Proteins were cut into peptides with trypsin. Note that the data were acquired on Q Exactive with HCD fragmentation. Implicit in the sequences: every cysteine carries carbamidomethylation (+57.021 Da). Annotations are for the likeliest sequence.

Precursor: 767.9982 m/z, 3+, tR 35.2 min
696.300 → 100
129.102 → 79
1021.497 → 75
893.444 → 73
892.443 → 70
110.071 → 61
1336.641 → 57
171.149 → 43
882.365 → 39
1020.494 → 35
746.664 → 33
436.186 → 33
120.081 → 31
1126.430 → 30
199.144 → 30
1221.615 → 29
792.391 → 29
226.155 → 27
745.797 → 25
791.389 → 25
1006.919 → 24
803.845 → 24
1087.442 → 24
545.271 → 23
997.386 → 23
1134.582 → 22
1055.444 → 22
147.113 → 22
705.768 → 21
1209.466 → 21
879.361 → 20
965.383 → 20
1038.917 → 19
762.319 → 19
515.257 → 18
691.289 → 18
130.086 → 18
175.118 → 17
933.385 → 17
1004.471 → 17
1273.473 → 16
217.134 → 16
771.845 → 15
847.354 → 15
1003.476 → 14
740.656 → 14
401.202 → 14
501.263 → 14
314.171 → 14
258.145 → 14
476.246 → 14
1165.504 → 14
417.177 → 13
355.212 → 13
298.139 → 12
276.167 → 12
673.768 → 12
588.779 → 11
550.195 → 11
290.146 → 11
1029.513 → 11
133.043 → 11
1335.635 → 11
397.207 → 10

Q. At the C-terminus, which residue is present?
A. Lysine (K)

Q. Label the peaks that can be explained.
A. 147.113 y1+ | 436.186 y3+ | 696.300 y5+ | 882.365 y7+ | 997.386 y8+ | 1126.430 y9+ | 1273.473 y10+ | 705.768 y11++ | 879.361 y14++ | 965.383 y16++ | 1038.917 y17++ | 1087.442 y18++ | 226.155 b2+ | 545.271 b5+ | 1029.513 b9+ | 515.257 b9++ | 588.779 b10++ | 803.845 b14++ | 129.102 y1-H2O+ | 130.086 y1-NH3+ | 258.145 y2-H2O+ | 1209.466 y10-CH4SO+ | 673.768 y11-CH4SO++ | 933.385 y16-CH4SO++ | 1006.919 y17-CH4SO++ | 1055.444 y18-CH4SO++ | 355.212 b3-H2O+ | 746.664 p-CH4SO+++ | 762.319 p-NH3+++ | 417.177 internal-PFGN[+0.9840] | 550.195 internal-EPYC | 110.071 H immonium | 120.081 F immonium | 133.043 C(cam) immonium

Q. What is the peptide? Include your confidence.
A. KPFGN[+0.9840]SLFHM[+15.9949]EDGEPYCEK, probability 98%

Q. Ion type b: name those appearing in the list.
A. b2, b5, b9, b10 and b14.

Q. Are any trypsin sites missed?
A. Zero missed sites.

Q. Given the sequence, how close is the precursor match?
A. A theoretical m/z of 767.9979 puts the error at +0.4 ppm.